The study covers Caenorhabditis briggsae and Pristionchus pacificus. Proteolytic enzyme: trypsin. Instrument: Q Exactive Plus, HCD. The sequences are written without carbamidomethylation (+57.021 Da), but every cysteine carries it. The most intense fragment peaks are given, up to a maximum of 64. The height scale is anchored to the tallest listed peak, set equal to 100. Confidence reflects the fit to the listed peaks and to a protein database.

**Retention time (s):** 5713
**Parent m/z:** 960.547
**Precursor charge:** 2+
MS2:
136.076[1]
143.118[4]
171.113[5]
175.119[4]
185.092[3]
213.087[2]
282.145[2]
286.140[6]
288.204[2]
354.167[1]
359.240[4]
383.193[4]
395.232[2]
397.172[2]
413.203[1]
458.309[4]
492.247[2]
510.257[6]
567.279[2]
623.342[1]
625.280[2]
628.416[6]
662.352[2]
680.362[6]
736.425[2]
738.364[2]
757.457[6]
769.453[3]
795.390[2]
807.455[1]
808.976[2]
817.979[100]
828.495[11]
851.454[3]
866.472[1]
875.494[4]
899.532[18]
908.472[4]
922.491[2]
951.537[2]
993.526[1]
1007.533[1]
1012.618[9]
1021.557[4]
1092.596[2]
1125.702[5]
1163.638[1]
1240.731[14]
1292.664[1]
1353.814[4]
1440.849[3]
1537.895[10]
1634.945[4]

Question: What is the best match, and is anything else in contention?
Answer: GIDPPSLDLLAAEGIVALR (confidence 99%)

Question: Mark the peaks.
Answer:
  143.118 a2
  171.113 b2
  175.119 y1
  185.092 int PS
  213.087 int DP
  282.145 int PPS
  286.140 b3
  288.204 y2
  359.240 y3
  383.193 b4
  395.232 int PPSL
  397.172 int DPPS
  413.203 int PSLD
  458.309 y4
  510.257 int PPSLD
  567.279 b6
  623.342 int PPSLDL
  628.416 y6
  662.352 b7-H2O
  680.362 b7
  757.457 y7
  769.453 y15(2+)
  795.390 b8
  808.976 y16-H2O(2+)
  817.979 y16(2+)
  828.495 y8
  875.494 y17(2+)
  899.532 y9
  908.472 b9
  951.537 parent-H2O(2+)
  1012.618 y10
  1021.557 b10
  1092.596 b11
  1125.702 y11
  1163.638 b12
  1240.731 y12
  1353.814 y13
  1440.849 y14
  1537.895 y15
  1634.945 y16

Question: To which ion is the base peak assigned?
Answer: The ion at m/z 817.979 is y16(2+), corresponding to the last 16 residues (PPSLDLLAAEGIVALR), charge 2+.

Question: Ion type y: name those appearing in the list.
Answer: y1, y2, y3, y4, y6, y7, y8, y9, y10, y11, y12, y13, y14, y15, y16 and y17.

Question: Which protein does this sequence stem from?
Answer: Cct-6 (WBGene00107438, A0A2A6C9A0, Pristionchus pacificus), residues 629 to 647 (shared; other genes: 1).